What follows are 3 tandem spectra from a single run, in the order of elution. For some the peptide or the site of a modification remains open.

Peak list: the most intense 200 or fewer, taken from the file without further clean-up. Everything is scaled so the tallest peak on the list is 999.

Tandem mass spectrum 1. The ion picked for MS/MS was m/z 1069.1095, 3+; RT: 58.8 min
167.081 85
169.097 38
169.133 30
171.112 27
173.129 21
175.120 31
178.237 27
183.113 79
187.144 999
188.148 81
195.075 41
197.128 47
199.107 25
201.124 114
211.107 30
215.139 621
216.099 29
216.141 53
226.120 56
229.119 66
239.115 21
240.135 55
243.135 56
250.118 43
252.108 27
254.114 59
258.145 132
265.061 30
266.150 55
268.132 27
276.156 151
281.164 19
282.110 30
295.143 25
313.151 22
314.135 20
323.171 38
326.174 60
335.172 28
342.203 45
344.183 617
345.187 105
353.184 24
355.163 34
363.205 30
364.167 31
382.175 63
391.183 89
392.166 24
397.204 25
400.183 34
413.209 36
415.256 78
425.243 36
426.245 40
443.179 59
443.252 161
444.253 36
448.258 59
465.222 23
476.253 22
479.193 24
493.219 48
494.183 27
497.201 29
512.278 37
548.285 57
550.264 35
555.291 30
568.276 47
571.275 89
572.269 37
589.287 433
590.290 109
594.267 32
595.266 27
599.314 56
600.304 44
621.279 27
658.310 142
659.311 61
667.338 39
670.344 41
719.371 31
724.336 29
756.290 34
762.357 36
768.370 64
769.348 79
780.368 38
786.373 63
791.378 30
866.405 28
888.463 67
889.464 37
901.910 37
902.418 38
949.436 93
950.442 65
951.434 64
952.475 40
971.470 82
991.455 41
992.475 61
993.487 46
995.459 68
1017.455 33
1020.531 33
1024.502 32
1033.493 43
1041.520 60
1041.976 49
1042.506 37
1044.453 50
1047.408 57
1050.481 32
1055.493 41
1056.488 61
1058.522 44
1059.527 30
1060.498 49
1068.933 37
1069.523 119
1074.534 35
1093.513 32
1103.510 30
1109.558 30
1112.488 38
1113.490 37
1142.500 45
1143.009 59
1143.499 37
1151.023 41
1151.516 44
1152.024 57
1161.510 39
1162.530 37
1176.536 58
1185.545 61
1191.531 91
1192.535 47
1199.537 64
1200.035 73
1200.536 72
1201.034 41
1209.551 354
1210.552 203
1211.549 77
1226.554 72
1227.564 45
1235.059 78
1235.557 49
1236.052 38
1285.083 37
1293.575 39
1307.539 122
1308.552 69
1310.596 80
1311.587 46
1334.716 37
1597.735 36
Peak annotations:
y2 +EK 276.156
y3 +D 391.183
y5 +PT 589.287
y5++ 295.143
y6 +S[+79.9663] 756.290
y8 +YQ 1047.408
y10 +PY 1307.539
b2 +TL 215.139
b3 +E 344.183
b4 +V 443.252
y2-H2O 258.145
y5-H2O 571.275
y6-H3PO4 658.310
y7-H3PO4 786.373
y8-H3PO4 949.436
y9-H3PO4 1112.488
y10-H3PO4 1209.551
y11-H3PO4 1310.596
y12-H3PO4++ 724.336
b2-H2O 197.128
b3-H2O 326.174
b4-H2O 425.243
b22-H3PO4++ 1176.536
a2 187.144
a4 415.256
int TP-CO 171.112
int VT-CO 173.129
int VT-H2O 183.113
int TP 199.107
int VT 201.124
int EV-H2O 211.107
int SQ 216.099
int EV 229.119
int HT 239.115
int LE 243.135
int S[+79.9663]P 265.061
int PSQ 313.151
int PTD 314.135
int LEV 342.203
int PSQS 400.183
int PTDE 443.179
int PSQSVT 600.304
a2 13C 188.148
b2 13C 216.141
b3 13C 345.187
b4 13C 444.253
y5 13C 590.290
y6-H3PO4 13C 659.311
y8-H3PO4 13C 950.442
y9-H3PO4 13C 1113.490
y10-H3PO4 13C 1210.552
y10-H3PO4 13C2 1211.549
y10 13C 1308.552
Peptide: TLEVVS[+79.9663]PSQSVTGS[+79.9663]AGHTPYYQS[+79.9663]PTDEK
Confidence: 25%
Could also be: TLEVVS[+79.9663]PSQS[+79.9663]VTGSAGHTPYYQS[+79.9663]PTDEK [25%]; TLEVVS[+79.9663]PS[+79.9663]QSVTGSAGHTPYYQS[+79.9663]PTDEK [20%]; TLEVVS[+79.9663]PSQSVT[+79.9663]GSAGHTPYYQS[+79.9663]PTDEK [20%]
The doubt is over which residue is modified.
Protein's organism: Mus musculus

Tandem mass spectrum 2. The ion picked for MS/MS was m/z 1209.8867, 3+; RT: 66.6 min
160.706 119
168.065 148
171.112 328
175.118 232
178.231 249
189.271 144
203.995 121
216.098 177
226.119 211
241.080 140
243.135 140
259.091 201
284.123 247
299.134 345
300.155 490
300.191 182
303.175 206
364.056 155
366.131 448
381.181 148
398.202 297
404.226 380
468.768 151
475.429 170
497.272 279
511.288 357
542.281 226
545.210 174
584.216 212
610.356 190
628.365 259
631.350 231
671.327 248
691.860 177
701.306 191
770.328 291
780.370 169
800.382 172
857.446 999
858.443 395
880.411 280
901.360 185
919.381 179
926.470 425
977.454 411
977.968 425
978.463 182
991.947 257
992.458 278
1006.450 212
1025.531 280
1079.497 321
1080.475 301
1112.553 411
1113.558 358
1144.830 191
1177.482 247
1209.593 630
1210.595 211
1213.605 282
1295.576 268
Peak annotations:
y1 +R 175.118
y2 +Q 303.175
y3 +T 404.226
y5 +NL 631.350
y7 +PE 857.446
b3 +VLS 300.191
b6 +QTV 628.365
y8-H3PO4 926.470
y9-H3PO4 1025.531
y11-H3PO4 1213.605
b5-H2O 511.288
b6-H2O 610.356
int GPA 226.119
int PAD 284.123
y7 13C 858.443
Peptide: VLSQTVPSSGTNGVSMPADC[+57.0215]TGPATSVS[+79.9663]PENLTQR as its M+2 isotope
Confidence: 90%
PTMs: carbamidomethylation on C20 and phosphorylation on S28; Calculated mass: 3624.6437 Da; Protein's organism: Mus musculus

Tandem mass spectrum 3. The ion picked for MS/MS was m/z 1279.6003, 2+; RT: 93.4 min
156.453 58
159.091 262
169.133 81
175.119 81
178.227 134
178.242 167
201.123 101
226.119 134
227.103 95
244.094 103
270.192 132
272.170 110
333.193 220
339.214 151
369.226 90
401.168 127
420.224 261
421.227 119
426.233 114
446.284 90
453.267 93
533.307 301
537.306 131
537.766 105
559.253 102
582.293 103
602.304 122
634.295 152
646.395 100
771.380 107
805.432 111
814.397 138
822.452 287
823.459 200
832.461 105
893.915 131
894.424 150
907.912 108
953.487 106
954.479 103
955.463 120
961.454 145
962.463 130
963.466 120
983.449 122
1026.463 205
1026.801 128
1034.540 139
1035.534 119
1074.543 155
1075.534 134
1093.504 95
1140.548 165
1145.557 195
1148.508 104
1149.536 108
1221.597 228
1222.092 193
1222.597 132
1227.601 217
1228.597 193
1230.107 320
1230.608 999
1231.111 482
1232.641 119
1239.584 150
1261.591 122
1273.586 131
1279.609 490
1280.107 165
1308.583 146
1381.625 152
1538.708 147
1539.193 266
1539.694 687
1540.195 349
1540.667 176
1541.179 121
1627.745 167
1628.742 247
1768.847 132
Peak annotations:
y2 +WK 333.193
y3 +S 420.224
y4 +L 533.307
y5 +I 646.395
y6 +W 832.461
y8 +SD 1034.540
y10 +PT 1232.641
b2 +RL 270.192
y11-H2O 1381.625
b3-H2O 339.214
b10-NH3 955.463
b11-H2O 1140.548
b12-H3PO4 1227.601
b16-H3PO4 1627.745
p-H3PO4++ 1230.107
int PTSD 401.168
imm W 159.091
y3 13C 421.227
b12-H3PO4 13C 1228.597
p-H3PO4++ 13C 1230.608
p-H3PO4++ 13C2 1231.111
b16-H3PO4 13C 1628.742
Peptide: RLSNASASGQWS[+79.9663]PTSDWILSWK as its M+1 isotope
Confidence: 50%
Could also be: RLS[+79.9663]NASASGQWSPTSDWILSWK as its M+1 isotope [15%]; RLSNAS[+79.9663]ASGQWSPTSDWILSWK as its M+1 isotope [10%]; RLSNASAS[+79.9663]GQWSPTSDWILSWK as its M+1 isotope [10%]
The doubt is over which residue is modified.
Protein's organism: Mus musculus

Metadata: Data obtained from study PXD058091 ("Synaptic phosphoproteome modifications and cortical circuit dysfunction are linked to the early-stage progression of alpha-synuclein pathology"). Sample source (organism): Mus musculus. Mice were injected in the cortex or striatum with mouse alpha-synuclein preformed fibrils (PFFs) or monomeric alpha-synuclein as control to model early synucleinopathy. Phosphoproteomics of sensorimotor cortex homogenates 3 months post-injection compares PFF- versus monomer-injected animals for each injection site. Conditions of this sample: strain: C57; material: sensorimotor cortex homogenate; treatment: alpha-synuclein preformed fibrils; time: 3 months post-injection; extract: phosphopeptide enrichment (PolyMAC). The sample was digested using trypsin. Fragmentation was carried out by HCD, with Orbitrap Fusion Lumos as the instrument.